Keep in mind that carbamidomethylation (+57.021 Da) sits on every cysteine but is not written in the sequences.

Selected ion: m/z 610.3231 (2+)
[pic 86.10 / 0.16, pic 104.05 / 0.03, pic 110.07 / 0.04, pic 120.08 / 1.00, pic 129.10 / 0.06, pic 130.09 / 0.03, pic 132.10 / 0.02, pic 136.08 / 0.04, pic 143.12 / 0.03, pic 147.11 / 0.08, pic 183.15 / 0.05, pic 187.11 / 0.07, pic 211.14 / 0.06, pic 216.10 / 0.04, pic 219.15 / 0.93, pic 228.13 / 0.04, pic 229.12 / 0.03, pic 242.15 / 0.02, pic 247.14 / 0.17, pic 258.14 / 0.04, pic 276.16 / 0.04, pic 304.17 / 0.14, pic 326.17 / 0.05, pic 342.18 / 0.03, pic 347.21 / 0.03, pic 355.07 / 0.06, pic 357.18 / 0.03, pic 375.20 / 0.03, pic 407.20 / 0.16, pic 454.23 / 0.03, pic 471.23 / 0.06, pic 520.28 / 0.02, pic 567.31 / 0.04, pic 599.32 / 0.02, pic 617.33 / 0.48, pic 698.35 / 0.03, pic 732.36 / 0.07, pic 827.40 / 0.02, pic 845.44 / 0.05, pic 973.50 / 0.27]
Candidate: none found
Observed mass: 1218.632 Da

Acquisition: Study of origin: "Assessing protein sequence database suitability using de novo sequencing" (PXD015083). Sample conditions: organism: Leucoraja erinacea (little skate); material: ampullae of Lorenzini hydrogel; extract: tryptic digest, MCX solid phase extraction. Protein cleavage by trypsin. Fragment ions were generated by HCD.